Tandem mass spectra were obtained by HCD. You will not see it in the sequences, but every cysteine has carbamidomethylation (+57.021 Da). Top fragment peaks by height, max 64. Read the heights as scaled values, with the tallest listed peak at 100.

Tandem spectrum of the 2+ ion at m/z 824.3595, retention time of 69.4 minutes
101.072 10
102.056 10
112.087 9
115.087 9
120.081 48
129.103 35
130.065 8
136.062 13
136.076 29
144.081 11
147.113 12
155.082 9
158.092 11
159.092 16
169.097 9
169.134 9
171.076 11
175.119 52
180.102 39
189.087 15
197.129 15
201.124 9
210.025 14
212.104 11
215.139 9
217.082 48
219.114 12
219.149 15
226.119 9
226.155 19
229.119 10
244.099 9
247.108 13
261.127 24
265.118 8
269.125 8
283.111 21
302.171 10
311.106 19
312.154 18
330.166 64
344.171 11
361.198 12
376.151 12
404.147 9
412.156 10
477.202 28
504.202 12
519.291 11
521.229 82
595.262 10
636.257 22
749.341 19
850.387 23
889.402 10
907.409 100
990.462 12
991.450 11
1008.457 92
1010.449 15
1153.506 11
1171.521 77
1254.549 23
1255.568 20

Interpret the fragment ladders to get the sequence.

The neutral mass is 1646.704 Da for the 2+ precursor at m/z 824.3595.

The y-ion series, read from the C-terminus, with a start of 19.018 (water plus a proton):
y1 175.119: +156.101 = R
y2 361.198: +186.079 = W
y3 521.229: +160.031 = C(+57.02)
y4 636.257: +115.028 = D
y5 749.341: +113.084 = L/I
y6 850.387: +101.046 = T
y7 907.409: +57.022 = G
y8 1008.457: +101.048 = T
y9 1171.521: +163.064 = Y
The gap from the last y ion to the whole peptide (MH+) is 476.19, which corresponds to an open gap

Beginning at a proton (1.007), read the b ions from the N-terminus:
b2 217.082: +216.075 = possibly D + T, or E + S
b3 330.166: +113.084 = L/I
b4 477.202: +147.036 = M(+15.99)

Partial sequence: {216.075}LM[Oxidation]YTGTLDCWR. Any L could be I.

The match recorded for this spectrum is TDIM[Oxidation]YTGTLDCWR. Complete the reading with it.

TD accounts for the 216.075 gap (calc. 216.075).
Calculated mass 1646.707 Da; observed 1646.704 Da.

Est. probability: 99%
Fragment annotation: 175.119 y1 +R, 361.198 y2 +W, 521.229 y3 +C, 636.257 y4 +D, 749.341 y5 +L, 850.387 y6 +T, 907.409 y7 +G, 1008.457 y8 +T, 1171.521 y9 +Y, 217.082 b2 +TD, 330.166 b3 +I, 477.202 b4 +M[Oxidation], 158.092 y1-NH3, 344.171 y2-NH3, 504.202 y3-NH3, 889.402 y7-H2O, 1153.506 y9-H2O, 312.154 b3-H2O, 189.087 a2, 302.171 a3, 197.129 internal-TL-H2O, 201.124 internal-DI-CO, 215.139 internal-TL, 229.119 internal-DI, 247.108 internal-YT-H2O, 261.127 internal-IM[Oxidation], 265.118 internal-YT, 283.111 internal-M[Oxidation]Y-CO, 311.106 internal-M[Oxidation]Y, 376.151 internal-DIM[Oxidation], 412.156 internal-M[Oxidation]YT, 112.087 Imm-R-NH3, 136.076 Imm-Y, 159.092 Imm-W